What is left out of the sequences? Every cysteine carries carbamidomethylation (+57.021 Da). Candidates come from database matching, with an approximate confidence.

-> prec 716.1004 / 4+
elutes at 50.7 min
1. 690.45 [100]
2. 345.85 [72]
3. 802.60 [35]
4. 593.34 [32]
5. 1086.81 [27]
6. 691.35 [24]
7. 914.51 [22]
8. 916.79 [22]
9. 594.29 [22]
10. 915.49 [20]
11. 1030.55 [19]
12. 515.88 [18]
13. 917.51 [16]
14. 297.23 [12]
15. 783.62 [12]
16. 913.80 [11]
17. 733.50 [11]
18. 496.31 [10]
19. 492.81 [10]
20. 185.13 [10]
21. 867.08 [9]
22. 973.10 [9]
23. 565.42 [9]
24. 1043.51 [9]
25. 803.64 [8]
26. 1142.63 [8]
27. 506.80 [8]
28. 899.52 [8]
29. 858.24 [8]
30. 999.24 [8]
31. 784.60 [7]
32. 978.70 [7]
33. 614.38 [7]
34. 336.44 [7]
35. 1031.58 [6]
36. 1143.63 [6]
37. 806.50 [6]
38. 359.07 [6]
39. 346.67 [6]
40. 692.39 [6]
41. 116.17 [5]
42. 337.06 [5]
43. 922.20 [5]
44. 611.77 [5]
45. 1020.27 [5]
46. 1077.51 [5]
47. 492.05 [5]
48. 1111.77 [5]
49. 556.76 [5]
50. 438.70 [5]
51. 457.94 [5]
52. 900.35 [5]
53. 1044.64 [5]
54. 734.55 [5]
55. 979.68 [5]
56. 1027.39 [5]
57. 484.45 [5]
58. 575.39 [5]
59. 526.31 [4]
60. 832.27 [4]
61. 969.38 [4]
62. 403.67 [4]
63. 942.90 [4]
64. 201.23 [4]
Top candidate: GTTDKTEPSLVEPDRDTLTDPPTGYR (confidence 0.90)
Modifications: none
Monoisotopic mass: 2860.3727 Da
Precursor error: -0.1 ppm
Share of listed intensity explained: 61%
Bonds covered: 10 of 25
Neutral mass: 2860.372 Da
Residues the ladder does not order: G1-E7, P8-S9, P13-T17, T19-D20, T23-R26
Annotation: 690.45 = y_6, 345.85 = y_6^2, 802.60 = y_14^2, 593.34 = y_5, 1086.81 = b_20^2, 691.35 = y_6+i, 916.79 = y_16^2, 1030.55 = b_10, 515.88 = b_10^2, 917.51 = b_9, 297.23 = y_5^2, 733.50 = b_7, 496.31 = y_4, 867.08 = y_15^2, 973.10 = y_17^2, 565.42 = b_11^2, 899.52 = b_9-H2O, 978.70 = b_18^2, 1031.58 = b_10+i, 922.20 = b_17^2, 900.35 = b_9-H2O+i, 734.55 = b_7+i, 575.39 = y_5-H2O

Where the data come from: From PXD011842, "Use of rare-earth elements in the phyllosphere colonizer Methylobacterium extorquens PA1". Source organism: Methylorubrum extorquens PA1. Proteins were cut into peptides with trypsin. Spectra were recorded on Orbitrap Fusion using HCD fragmentation. Fragments were measured at unit resolution, so match them within 0.5 m/z.